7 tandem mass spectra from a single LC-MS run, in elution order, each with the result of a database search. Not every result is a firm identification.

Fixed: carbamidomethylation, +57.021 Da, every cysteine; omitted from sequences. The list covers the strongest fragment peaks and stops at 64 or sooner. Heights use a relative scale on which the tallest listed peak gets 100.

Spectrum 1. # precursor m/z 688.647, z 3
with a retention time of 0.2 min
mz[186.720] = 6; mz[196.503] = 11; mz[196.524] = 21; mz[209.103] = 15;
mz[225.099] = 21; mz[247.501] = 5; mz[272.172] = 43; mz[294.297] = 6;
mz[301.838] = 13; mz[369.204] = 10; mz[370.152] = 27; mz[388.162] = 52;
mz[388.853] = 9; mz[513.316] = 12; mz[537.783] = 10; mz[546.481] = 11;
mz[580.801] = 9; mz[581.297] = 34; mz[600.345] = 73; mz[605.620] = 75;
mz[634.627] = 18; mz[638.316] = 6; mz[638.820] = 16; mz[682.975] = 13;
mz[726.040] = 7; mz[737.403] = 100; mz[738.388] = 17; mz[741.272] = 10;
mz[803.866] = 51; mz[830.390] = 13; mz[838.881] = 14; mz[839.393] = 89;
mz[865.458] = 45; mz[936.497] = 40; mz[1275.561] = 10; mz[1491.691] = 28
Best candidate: YSHANTDN(+0.98)SHAQHSQIPR - 90%
Molecular formula: C85H126N30O31 | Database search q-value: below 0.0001 | Source protein: D-lactate dehydrogenase (SMACR_01464, A0A8S8ZUD3) | Residues: 24-41
Fragment assignments: {"y2": 272.172, "y4": 513.316, "y5": 600.345, "y6": 737.403, "y6++": 369.204, "y7": 865.458, "y8": 936.497, "y10++": 580.801, "y11++": 638.316, "y13": 1491.691, "y15++": 838.881, "b3": 388.162, "y15-NH3++": 830.390, "b3-H2O": 370.152, "precursor-NH3+++": 682.975, "int. HA": 209.103, "int. SH": 225.099}

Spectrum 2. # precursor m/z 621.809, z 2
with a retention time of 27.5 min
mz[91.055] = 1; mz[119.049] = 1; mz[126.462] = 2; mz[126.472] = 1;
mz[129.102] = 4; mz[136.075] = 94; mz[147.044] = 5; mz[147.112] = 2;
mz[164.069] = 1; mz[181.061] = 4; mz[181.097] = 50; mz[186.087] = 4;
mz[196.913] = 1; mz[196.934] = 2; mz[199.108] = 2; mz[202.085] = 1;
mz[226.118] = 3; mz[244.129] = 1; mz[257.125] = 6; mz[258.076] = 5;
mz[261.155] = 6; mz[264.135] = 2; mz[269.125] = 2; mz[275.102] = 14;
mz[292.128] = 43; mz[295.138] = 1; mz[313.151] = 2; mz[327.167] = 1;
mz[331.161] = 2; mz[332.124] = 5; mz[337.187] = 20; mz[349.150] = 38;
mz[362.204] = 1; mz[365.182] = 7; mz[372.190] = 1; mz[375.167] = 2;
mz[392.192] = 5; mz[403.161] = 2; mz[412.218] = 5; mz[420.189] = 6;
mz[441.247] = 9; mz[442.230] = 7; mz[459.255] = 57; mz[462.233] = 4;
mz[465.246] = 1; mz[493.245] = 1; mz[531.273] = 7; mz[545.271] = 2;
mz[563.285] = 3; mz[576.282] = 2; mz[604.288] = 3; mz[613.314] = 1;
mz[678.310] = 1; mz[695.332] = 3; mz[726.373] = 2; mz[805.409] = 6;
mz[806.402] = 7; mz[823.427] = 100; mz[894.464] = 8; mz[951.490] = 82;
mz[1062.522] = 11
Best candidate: YQGAPN(-17.03)GLPTNK - 70%
Fragment assignments: {"y1": 147.112, "y2": 261.155, "y3": 362.204, "y4": 459.255, "y7": 726.373, "y8": 823.427, "y8++": 412.218, "y9": 894.464, "y10": 951.490, "b2": 292.128, "b3": 349.150, "b4": 420.189, "y1-H2O": 129.102, "y2-NH3": 244.129, "y4-H2O": 441.247, "y4-NH3": 442.230, "y8-NH3": 806.402, "y11-NH3": 1062.522, "y11-H2O++": 531.273, "b2-NH3": 275.102, "b3-NH3": 332.124, "b4-NH3": 403.161, "a2": 264.135, "a4": 392.192, "int. PT-H2O": 181.097, "int. QG": 186.087, "int. PT": 199.108, "int. GAP": 226.118, "int. QGA": 257.125, "int. PTN-H2O": 295.138, "int. PTN": 313.151, "int. PN(-17.03)GL": 365.182, "int. PN(-17.03)GLP": 462.233, "int. PN(-17.03)GLPT": 563.285, "immonium Y": 136.075}

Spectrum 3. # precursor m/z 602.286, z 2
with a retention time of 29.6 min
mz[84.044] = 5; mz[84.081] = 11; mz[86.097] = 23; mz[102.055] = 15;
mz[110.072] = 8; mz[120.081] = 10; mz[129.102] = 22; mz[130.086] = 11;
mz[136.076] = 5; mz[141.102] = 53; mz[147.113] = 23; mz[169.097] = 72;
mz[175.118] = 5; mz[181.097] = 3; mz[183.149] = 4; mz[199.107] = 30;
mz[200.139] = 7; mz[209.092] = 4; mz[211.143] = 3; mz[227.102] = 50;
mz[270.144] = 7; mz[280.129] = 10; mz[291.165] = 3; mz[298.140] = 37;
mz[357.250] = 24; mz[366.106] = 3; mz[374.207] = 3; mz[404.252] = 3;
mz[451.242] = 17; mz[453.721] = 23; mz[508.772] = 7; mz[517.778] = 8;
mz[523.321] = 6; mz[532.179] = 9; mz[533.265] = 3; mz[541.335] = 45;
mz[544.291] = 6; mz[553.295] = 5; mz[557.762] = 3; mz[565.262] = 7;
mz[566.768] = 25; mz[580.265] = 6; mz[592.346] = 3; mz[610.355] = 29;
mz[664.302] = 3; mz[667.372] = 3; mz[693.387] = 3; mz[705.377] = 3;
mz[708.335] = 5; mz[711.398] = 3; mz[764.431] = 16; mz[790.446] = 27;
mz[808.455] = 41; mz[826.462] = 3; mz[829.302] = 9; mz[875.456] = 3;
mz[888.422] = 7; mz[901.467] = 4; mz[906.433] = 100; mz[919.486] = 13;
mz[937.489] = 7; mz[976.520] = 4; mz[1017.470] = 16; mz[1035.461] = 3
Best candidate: APEPTS(+79.97)PSPIK - 99%
Molecular formula: C50H83N12O20P | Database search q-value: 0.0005 | Source protein: RanBD1 domain-containing protein (SMACR_06564, A0A8S8ZUH4) | Residues: 385-395
Fragment assignments: {"y1": 147.113, "y3": 357.250, "y5": 541.335, "y6": 708.335, "y8": 906.433, "y8++": 453.721, "y10++": 566.768, "b2": 169.097, "b3": 298.140, "y1-H2O": 129.102, "y1-NH3": 130.086, "y5-H2O": 523.321, "y6-H3PO4": 610.355, "y7-H3PO4": 711.398, "y8-H3PO4": 808.455, "y8-H2O": 888.422, "y9-H2O": 1017.470, "y10-H3PO4++": 517.778, "y10-H2O++": 557.762, "b3-H2O": 280.129, "b6-H3PO4": 565.262, "a2": 141.102, "a3": 270.144, "precursor-H3PO4++": 553.295, "int. PT-H2O": 181.097, "int. PI-CO": 183.149, "int. PT": 199.107, "int. PE-H2O": 209.092, "int. PI": 211.143, "int. PE": 227.102, "int. PTS(+79.97)": 366.106, "immonium E-H2O": 84.044, "immonium K-NH3": 84.081, "immonium L/I": 86.097, "immonium E": 102.055}

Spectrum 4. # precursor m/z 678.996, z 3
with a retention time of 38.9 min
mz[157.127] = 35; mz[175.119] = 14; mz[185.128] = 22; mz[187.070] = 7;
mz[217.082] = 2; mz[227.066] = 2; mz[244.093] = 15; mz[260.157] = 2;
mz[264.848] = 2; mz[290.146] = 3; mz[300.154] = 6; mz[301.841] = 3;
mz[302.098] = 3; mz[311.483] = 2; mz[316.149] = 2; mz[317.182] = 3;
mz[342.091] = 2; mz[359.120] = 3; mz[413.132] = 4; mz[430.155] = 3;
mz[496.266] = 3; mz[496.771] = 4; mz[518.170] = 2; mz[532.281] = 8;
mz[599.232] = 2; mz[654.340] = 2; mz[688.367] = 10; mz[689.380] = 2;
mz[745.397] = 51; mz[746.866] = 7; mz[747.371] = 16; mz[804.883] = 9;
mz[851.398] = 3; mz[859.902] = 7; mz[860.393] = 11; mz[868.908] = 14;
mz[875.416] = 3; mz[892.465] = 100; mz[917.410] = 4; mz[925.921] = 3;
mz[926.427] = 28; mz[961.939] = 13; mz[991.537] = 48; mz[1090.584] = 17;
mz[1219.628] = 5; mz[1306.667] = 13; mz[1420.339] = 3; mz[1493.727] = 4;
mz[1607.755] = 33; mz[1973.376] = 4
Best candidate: LADQDGESEVVFGGVNKDR - 99%
Molecular formula: C85H135N25O33 | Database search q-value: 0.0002 | Source protein: Peptidase A1 domain-containing protein (SMACR_03712, A0A8S8ZYK3) | Residues: 226-244
Fragment assignments: {"y1": 175.119, "y2": 290.146, "y4": 532.281, "y6": 688.367, "y7": 745.397, "y8": 892.465, "y9": 991.537, "y9++": 496.266, "y10": 1090.584, "y11": 1219.628, "y12": 1306.667, "y14++": 746.866, "y15": 1607.755, "y17++": 925.921, "b2": 185.128, "b3": 300.154, "y8-NH3": 875.416, "y16-NH3++": 859.902, "y17-NH3++": 917.410, "int. AD": 187.070, "int. ES": 217.082, "int. DQ": 244.093, "int. DGE": 302.098, "int. SEV": 316.149, "int. DQD": 359.120, "int. ADQD": 430.155}

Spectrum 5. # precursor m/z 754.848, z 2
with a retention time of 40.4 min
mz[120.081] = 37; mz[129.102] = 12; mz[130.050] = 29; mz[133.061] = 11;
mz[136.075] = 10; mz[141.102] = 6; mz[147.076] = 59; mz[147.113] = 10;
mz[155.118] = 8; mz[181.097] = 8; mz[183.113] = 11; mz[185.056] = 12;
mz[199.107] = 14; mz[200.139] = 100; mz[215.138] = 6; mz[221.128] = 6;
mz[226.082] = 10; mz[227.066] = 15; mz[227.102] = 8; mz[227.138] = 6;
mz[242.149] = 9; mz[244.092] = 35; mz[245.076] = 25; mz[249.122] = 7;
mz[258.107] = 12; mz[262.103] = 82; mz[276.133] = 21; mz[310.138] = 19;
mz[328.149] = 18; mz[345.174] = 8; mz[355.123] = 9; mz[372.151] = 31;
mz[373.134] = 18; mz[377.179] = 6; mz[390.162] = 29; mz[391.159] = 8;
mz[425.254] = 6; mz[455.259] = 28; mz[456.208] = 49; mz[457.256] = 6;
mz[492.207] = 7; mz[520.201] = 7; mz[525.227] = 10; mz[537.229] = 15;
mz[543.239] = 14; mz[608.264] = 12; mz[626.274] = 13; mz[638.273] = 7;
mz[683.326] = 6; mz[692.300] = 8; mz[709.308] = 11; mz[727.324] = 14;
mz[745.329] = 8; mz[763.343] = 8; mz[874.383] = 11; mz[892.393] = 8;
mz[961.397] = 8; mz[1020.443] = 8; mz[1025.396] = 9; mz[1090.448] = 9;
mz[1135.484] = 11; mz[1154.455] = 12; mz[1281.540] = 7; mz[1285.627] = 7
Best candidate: NIPTEQSTTFQDQ - 99%
Molecular formula: C63H97N17O26 | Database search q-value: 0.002 | Source protein: Uncharacterized protein (SMACR_05340, A0A8S8ZSR6) | Residues: 241-253
Fragment assignments: {"y1": 147.076, "y2": 262.103, "y3": 390.162, "y4": 537.229, "y5": 638.273, "y11": 1281.540, "b6": 683.326, "y1-NH3": 130.050, "y2-H2O": 244.092, "y2-NH3": 245.076, "y3-H2O": 372.151, "y3-NH3": 373.134, "y4-NH3": 520.201, "a2": 200.139, "int. PT-H2O": 181.097, "int. PT": 199.107, "int. TF-CO": 221.128, "int. TF": 249.122, "int. EQ": 258.107, "int. FQ": 276.133, "int. PTE-H2O": 310.138, "int. PTE": 328.149, "int. TFQ": 377.179, "int. FQD": 391.159, "int. PTEQ": 456.208, "int. TFQD": 492.207, "int. PTEQS": 543.239, "immonium F": 120.081}

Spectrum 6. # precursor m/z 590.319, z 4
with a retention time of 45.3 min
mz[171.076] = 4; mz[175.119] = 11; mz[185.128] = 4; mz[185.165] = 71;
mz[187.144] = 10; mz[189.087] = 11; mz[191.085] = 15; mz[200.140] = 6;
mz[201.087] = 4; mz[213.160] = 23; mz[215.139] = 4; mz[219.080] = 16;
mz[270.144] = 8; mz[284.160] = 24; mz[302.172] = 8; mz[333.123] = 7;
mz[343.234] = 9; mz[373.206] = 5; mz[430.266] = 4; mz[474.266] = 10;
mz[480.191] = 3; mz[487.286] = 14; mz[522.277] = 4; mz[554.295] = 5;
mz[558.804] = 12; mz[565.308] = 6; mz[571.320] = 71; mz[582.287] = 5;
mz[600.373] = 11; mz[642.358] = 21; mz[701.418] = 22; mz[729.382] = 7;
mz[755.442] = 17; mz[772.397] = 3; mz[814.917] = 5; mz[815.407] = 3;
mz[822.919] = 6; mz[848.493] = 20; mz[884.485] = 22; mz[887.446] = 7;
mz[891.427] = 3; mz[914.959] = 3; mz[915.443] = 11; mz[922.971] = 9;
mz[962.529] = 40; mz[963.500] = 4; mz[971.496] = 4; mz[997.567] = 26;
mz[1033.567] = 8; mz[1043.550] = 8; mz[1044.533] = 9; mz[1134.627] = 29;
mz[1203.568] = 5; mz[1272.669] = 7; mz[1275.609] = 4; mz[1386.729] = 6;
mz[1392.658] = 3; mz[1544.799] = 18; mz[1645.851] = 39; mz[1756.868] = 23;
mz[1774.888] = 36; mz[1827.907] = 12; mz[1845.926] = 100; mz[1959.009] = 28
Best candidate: IVSTIAETSANHHLELAPGIER - 90%
Molecular formula: C102H168N30O34 | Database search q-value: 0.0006 | Source protein: Rab GDP dissociation inhibitor (SMACR_01701, A0A8S9A132) | Residues: 372-393
Fragment assignments: {"y1": 175.119, "y4": 474.266, "y5": 571.320, "y6": 642.358, "y7": 755.442, "y8": 884.485, "y9": 997.567, "y10": 1134.627, "y14++": 772.397, "y15++": 822.919, "y16++": 887.446, "y17++": 922.971, "b2": 213.160, "b19++": 971.496, "y5-NH3": 554.295, "y16-NH3": 1756.868, "y17-NH3": 1827.907, "a2": 185.165, "int. ST-H2O": 171.076, "int. IA": 185.128, "int. TI-CO": 187.144, "int. ST": 189.087, "int. AE": 201.087, "int. TI": 215.139, "int. STI-H2O": 284.160, "int. STI": 302.172, "int. STIA": 373.206}

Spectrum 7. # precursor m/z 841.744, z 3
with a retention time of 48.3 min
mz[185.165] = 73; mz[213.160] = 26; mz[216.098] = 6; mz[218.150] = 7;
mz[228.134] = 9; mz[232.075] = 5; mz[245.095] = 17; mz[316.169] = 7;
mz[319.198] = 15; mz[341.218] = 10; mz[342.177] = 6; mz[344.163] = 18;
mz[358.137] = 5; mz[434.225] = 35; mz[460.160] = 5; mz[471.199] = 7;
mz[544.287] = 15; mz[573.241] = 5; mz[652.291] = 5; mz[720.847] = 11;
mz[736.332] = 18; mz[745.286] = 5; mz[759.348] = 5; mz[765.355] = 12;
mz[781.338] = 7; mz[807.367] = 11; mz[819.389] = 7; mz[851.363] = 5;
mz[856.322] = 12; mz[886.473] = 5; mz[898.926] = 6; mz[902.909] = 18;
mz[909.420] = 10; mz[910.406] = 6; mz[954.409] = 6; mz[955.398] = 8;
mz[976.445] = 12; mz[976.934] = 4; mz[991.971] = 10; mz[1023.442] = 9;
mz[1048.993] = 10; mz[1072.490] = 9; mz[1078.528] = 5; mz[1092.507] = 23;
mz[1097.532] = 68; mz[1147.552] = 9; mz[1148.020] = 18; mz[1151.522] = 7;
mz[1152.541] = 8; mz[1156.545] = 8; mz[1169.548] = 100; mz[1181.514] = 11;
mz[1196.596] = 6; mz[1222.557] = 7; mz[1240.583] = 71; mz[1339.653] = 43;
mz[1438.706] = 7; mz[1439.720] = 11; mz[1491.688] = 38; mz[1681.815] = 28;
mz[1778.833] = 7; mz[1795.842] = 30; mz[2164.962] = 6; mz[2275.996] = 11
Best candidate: LVQSNWDNQVVAPYKEW(+31.99)DTAK - 90%
Molecular formula: C113H167N29O37 | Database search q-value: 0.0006 | Source protein: MSC1 protein (SMACR_07332, A0A8S8ZCX6) | Residues: 59-79
Fragment assignments: {"y2": 218.150, "y3": 319.198, "y4": 434.225, "y5": 652.291, "y6": 781.338, "y7": 909.420, "y8": 1072.490, "y9": 1169.548, "y10": 1240.583, "y11": 1339.653, "y12": 1438.706, "y15": 1795.842, "b2": 213.160, "b3": 341.218, "y9-H2O": 1151.522, "y10-H2O": 1222.557, "y15-NH3": 1778.833, "y18-H2O": 2164.962, "a2": 185.165, "int. QS": 216.098, "int. VQ": 228.134, "int. NQV": 342.177, "int. DNQ": 358.137, "int. PYKEW(+31.99)": 736.332, "y12 isotope": 1439.720}

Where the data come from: Source species: Sordaria macrospora. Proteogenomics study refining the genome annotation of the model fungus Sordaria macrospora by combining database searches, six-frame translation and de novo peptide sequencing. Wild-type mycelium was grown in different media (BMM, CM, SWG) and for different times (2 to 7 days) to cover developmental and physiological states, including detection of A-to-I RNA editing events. Digestion enzyme: trypsin.